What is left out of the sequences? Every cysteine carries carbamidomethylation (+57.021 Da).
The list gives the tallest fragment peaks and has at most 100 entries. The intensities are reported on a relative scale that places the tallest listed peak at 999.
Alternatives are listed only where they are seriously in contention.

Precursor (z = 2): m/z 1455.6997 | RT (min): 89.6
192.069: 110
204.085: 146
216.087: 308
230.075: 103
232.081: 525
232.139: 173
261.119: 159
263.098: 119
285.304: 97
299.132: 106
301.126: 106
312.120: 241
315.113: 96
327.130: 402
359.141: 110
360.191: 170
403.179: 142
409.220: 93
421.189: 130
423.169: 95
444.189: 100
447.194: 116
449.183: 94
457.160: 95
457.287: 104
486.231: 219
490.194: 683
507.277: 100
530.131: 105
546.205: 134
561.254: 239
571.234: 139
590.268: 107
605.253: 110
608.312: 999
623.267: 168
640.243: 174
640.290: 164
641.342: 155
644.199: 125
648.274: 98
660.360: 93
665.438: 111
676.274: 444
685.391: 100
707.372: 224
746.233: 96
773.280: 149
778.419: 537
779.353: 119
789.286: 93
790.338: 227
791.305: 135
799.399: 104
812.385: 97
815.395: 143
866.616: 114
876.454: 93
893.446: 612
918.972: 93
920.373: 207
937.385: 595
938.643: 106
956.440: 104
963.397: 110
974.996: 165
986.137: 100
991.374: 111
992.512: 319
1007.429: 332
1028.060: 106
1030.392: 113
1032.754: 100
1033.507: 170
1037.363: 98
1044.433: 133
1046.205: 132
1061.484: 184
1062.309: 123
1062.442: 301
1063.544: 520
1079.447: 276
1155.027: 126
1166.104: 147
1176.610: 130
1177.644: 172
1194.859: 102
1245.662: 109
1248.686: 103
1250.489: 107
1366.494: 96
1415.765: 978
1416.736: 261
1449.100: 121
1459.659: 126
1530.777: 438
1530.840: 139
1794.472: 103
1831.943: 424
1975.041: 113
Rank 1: DNPYWNFAAGMLDPAALAVDAVTFGAGR (99%)
Modifications: none
Theoretical neutral mass: 2909.3807 Da
Bond coverage: 16 of 27
Protein's organism: Pseudomonas phage
Measured neutral mass: 2909.385 Da
Order not fixed by the main ion series: D1-N2, N6-F7, G10-L12, P14-L17, F24-A26, G27-R28
Explained peaks: 230.075: b2 | 232.139: y2 | 299.132: a3 | 301.126: int. WN | 327.130: b3 | 490.194: b4 | 507.277: y5 | 608.312: y6 | 648.274: a5 | 676.274: b5 | 707.372: y7 | 773.280: b6-NH3 | 778.419: y8 | 779.353: int. PYWNFA | 893.446: y9 | 920.373: b7-NH3 | 937.385: b7 | 992.512: y10 | 1062.442: b9-NH3 | 1063.544: y11 | 1079.447: b9 | 1250.489: b11-NH3 | 1415.765: y15 | 1530.777: y16 | 1831.943: y19

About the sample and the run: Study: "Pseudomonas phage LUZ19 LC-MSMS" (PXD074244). Sample from Pseudomonas phage LUZ19. The proteins were cleaved with trypsin. Instrument = impact II.